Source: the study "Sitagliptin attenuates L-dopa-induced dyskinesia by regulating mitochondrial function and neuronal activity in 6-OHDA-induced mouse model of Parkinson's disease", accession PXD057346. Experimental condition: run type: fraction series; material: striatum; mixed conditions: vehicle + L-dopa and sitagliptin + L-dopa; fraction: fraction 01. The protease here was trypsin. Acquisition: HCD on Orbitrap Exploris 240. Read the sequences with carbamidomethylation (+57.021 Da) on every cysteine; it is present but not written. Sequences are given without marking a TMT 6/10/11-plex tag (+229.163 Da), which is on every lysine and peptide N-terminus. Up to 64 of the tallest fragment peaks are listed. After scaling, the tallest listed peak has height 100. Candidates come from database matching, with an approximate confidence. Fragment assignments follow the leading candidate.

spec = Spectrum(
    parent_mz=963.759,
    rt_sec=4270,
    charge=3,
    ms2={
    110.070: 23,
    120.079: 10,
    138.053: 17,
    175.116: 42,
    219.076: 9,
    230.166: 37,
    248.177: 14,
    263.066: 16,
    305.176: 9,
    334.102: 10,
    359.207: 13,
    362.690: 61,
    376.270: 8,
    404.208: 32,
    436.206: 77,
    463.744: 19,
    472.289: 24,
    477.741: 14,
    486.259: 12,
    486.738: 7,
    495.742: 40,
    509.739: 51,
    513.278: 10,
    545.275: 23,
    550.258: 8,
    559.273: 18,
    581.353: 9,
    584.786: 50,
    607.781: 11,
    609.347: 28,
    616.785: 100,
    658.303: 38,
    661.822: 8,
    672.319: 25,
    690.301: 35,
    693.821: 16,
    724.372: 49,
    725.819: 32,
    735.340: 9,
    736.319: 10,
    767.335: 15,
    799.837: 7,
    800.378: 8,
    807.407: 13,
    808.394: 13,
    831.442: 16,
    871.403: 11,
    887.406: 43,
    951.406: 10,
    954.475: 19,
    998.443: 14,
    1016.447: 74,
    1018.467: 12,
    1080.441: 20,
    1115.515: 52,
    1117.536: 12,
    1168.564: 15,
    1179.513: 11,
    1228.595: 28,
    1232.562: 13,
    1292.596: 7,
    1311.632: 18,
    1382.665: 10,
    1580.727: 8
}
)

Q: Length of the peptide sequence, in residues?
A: Number of residues: 22.

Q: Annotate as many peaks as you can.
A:
mz,ion
110.070,imm H
120.079,imm F
175.116,y1
230.166,whole tag
305.176,b3 2+
334.102,GEM[Oxidation] internal
359.207,b1
362.690,b4 2+
436.206,b5 2+
472.289,b2
486.259,y4-CH4SO
509.739,b6 2+
550.258,y4
581.353,a3
609.347,b3
672.319,y6-CH4SO
724.372,b4
736.319,y6
800.378,y7-CH4SO
807.407,b5-CH4SO
871.403,b5
887.406,y8-CH4SO
951.406,y8
954.475,b6-CH4SO
1016.447,y9-CH4SO
1018.467,b6
1080.441,y9
1115.515,y10-CH4SO
1179.513,y10
1228.595,y11-CH4SO
1292.596,y11

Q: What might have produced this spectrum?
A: ELHDM[Oxidation]FMDMAMLVESQGEM[Oxidation]IDR - 90%

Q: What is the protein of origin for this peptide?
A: Syntaxin-1A (Stx1a, O35526), residues 211 to 232.

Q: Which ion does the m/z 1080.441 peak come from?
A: At m/z 1080.441: y9, corresponding to the last 9 residues (ESQGEMIDR), charge 1+.

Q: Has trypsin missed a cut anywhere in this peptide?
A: It has none.